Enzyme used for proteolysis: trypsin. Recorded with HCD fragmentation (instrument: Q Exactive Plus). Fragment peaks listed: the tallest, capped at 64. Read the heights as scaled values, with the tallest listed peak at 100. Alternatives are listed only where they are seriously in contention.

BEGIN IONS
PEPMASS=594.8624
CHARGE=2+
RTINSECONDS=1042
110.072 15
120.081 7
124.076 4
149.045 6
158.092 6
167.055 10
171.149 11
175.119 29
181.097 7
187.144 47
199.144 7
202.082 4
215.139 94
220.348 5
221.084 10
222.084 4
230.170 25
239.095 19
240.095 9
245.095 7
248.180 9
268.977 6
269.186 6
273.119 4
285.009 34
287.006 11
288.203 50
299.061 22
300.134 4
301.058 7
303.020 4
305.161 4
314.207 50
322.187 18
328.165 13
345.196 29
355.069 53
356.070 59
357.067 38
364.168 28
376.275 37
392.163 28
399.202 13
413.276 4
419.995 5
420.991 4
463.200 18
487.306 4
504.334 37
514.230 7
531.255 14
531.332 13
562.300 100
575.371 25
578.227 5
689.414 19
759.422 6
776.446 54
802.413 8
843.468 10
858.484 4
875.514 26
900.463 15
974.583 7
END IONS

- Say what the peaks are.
    376.275 y1 +K(+229.16)
  504.334 y2 +Q
  575.371 y3 +A
  689.414 y4 +N
  776.446 y5 +S
  875.514 y6 +V
  974.583 y7 +V
  215.139 b2 +TL
  314.207 b3 +V
  413.276 b4 +V
  487.306 y2-NH3
  759.422 y5-NH3
  858.484 y6-NH3
  187.144 a2
  273.119 internal-SNA
  230.170 whole tag

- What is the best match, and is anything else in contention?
  TLVVSNAQK(+229.16)
Match probability: 99%

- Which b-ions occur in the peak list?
  b2, b3 and b4.